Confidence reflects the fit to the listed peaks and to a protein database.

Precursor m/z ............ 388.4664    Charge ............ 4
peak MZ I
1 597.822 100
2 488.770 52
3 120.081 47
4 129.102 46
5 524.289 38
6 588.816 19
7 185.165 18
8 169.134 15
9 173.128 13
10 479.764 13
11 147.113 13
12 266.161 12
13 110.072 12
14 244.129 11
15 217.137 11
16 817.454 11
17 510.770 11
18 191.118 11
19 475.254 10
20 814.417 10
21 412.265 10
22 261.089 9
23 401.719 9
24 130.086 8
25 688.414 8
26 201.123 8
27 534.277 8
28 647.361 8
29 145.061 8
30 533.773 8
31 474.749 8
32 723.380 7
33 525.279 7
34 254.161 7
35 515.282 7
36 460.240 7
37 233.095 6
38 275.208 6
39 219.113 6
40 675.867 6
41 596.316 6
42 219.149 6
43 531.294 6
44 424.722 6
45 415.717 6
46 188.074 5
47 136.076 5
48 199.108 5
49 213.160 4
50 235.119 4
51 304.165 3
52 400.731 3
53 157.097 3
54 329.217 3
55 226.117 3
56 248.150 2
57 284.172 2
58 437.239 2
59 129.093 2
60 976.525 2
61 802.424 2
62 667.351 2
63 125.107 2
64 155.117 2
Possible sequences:
#1 LSGVFAPRPSTGPHK: 99%
Modifications: none | Molecular formula: C70H111N21O19 | Theoretical neutral mass: 1549.8365 Da | Error: -0.0 ppm | Explained intensity: 67% | Protein match: 40S ribosomal protein S4 (NEMVEDRAFT_v1g173646, A7SRV8) | Organism: Nematostella vectensis | Precursor neutral mass: 1549.836 Da | Order not fixed by the main ion series: L1-S2, P7-R8, P9-G12
Labelled peaks:
597.822,y11(2+)
488.770,y9(2+)
120.081,imm F
129.102,y1-H2O
524.289,y10(2+)
588.816,y11-H2O(2+)
173.128,a2
479.764,y9-H2O(2+)
147.113,y1
266.161,y2-H2O
110.072,imm H
244.129,internal-SGV
191.118,y3(2+)
130.086,y1-NH3
201.123,b2
647.361,y12(2+)
145.061,internal-SG
723.380,y7
254.161,internal-PR
515.282,y10-H2O(2+)
219.113,internal-FA
675.867,y13(2+)
596.316,internal-PRPSTG
235.119,internal-PH
304.165,internal-GVF
157.097,internal-GV
226.117,internal-SGV-H2O
284.172,y2
976.525,y9
667.351,y13-NH3(2+)

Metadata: organism=Nematostella vectensis. Enzymatic digestion was performed using trypsin. Note that the data were acquired on Q Exactive with HCD fragmentation.